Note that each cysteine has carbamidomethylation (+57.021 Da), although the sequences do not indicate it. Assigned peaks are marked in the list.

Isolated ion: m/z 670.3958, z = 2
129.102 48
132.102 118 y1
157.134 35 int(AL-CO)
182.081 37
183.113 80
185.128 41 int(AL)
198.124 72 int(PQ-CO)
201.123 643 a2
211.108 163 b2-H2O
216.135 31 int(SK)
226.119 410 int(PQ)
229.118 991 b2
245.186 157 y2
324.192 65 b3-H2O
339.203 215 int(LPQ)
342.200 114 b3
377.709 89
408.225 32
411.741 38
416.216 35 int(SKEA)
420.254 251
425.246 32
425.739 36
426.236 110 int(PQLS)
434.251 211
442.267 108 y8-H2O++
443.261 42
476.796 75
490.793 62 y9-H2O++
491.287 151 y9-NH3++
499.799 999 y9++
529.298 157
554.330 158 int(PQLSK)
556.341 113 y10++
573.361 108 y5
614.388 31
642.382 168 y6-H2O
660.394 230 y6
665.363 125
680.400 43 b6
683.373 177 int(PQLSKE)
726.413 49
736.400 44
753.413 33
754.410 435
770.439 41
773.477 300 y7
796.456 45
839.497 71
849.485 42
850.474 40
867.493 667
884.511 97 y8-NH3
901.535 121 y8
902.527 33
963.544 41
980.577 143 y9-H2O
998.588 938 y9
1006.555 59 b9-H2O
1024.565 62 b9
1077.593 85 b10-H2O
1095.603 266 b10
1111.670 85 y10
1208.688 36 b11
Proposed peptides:
#1 EVLPQLSKEALL	99%
Elemental formula: C61H106N14O19 | Error: +0.9 ppm | Share of listed intensity explained: 73% | Bond coverage: 9 of 11 | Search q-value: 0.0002 | Source protein: Ras/Rap GTPase-activating protein SynGAP (SYNGAP1, Q96PV0) | Location: 698-709 | Taxon: Homo sapiens | Precursor neutral mass: 1338.777 Da | Order not fixed by the main ion series: E1-V2, K8-E9

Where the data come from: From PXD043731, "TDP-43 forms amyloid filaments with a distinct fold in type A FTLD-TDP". Species of origin: Homo sapiens. Proteolysis was carried out with chymotrypsin. Data were collected with HCD fragmentation on Orbitrap Eclipse.